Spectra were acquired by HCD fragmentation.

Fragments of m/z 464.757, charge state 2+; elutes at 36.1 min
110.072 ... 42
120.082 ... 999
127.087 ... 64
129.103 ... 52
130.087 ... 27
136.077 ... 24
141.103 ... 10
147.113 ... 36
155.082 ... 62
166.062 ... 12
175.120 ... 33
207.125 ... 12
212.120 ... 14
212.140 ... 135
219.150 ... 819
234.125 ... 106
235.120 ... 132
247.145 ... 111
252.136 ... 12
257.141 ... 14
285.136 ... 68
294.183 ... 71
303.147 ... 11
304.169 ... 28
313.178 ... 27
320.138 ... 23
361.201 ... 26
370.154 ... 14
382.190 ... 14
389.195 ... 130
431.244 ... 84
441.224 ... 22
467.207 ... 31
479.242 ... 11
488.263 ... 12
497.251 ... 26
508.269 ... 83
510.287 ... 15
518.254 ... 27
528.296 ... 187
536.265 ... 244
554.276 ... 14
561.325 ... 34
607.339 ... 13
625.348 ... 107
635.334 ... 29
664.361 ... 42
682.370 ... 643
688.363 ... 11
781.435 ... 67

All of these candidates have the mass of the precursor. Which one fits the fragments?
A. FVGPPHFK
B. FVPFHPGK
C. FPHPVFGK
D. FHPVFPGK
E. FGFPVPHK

Option A. Matches among the b and y ions: 11 for A, 4 for B, 4 for C, 4 for D and 2 for E.

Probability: 0.99
Fragment matches: 120.082: imm F | 219.150: a2 | 682.370: y6 | 528.296: y4 | 235.120: PH internal | 389.195: GPPH internal | 247.145: b2 | 625.348: y5 | 431.244: y3 | 294.183: y2 | 285.136: HF internal | 781.435: y7 | 127.087: GP-CO internal | 155.082: GP internal | 129.103: y1-H2O | 110.072: imm H | 147.113: y1 | 635.334: b6 | 304.169: b3 | 130.087: y1-NH3 | 313.178: y5 2+ | 510.287: y4-H2O | 382.190: PHF internal | 257.141: HF-CO internal | 607.339: a6 | 252.136: GPP internal | 207.125: PH-CO internal | 479.242: PPHF internal